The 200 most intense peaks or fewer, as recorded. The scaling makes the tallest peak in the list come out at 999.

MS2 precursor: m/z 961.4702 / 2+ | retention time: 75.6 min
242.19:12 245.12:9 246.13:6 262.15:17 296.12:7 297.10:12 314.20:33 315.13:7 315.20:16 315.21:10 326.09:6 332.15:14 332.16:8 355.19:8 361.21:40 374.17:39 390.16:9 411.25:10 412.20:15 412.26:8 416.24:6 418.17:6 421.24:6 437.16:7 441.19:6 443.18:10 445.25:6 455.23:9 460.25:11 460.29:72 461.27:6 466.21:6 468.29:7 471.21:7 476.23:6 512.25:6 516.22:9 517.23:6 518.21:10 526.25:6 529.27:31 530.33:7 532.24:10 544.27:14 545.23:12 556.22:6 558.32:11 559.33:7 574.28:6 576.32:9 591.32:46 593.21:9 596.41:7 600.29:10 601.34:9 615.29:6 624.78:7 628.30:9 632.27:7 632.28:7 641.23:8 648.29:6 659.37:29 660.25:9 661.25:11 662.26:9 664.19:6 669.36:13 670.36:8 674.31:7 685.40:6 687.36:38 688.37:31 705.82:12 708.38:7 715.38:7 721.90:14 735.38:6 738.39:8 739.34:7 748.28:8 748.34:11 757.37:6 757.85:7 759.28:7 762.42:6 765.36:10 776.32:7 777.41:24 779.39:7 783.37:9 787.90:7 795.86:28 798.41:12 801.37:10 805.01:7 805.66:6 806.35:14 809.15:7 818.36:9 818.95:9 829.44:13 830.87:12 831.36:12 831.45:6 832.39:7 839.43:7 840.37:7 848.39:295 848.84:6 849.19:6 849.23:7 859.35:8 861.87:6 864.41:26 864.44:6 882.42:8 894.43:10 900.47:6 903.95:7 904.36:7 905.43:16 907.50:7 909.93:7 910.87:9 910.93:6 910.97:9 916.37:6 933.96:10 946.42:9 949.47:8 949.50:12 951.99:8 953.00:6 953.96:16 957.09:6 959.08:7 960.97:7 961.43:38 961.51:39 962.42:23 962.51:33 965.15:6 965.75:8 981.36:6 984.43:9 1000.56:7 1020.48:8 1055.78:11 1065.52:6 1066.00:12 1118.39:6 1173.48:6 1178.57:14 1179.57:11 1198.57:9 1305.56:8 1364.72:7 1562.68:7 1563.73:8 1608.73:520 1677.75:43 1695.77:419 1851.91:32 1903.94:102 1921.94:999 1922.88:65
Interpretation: ILSPFEGNDTAWMVVSR [almost certain, 99%]
PTMs: none | Chemical formula: C86H132N22O26S | Theoretical neutral mass: 1920.9404 Da | Explained intensity: 65% | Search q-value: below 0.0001 | Residues the ladder does not order: P4-F5, N8-D9, T10-A11, S16-R17
Peaks accounted for: y2-NH3 (245.12), y2 (262.15), int(SPF) (332.16), y3 (361.21), int(PFE) (374.17), y4 (460.29), int(PFEGN) (545.23), b5 (558.32), b5 iso1 (559.33), y5 (591.32), a6 (659.37), int(PFEGND) (660.25), b6-H2O (669.36), b6-H2O iso1 (670.36), y12-NH3^2 (674.31), b6 (687.36), b6 iso1 (688.37), y6 (777.41), y14-H2O^2 (795.86), y15^2 (848.39), y8 (949.50), y10 (1178.57), y10 iso1 (1179.57), y14 (1608.73), y15-H2O (1677.75), y15 (1695.77), p (1921.94)

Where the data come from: Proteins were cut into peptides with trypsin.